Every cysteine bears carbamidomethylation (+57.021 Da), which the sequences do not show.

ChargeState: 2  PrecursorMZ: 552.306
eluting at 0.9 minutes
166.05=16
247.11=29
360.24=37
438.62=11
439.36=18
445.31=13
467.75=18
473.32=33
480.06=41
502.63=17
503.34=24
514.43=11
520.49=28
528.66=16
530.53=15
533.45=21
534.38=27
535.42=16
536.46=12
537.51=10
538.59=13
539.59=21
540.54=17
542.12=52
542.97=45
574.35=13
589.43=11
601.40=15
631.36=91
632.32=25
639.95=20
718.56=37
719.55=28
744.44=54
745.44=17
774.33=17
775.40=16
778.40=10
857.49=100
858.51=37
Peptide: VM(+15.99)LLGAGELGK
Probability correct: 99%
Mods: oxidation on M2
Elemental formula: C48H86N12O15S
Calculated monoisotopic mass: 1102.6056 Da
Backbone bonds with an ion: 5 of 10
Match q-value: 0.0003
Observed mass: 1102.597 Da
Order taken from the database: V1-M2, G7-K11
Labelled peaks: 503.34 = y5; 574.35 = y6; 631.36 = y7; 744.44 = y8; 857.49 = y9; 247.11 = b2; 360.24 = b3; 473.32 = b4; 601.40 = b6; 445.31 = a4; 632.32 = y7 isotope; 745.44 = y8 isotope; 858.51 = y9 isotope

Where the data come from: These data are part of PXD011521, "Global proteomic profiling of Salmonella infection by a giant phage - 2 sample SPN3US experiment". The proteins had been digested by trypsin. MS used: LTQ Orbitrap Velos. Fragment m/z values are accurate only to about 0.5.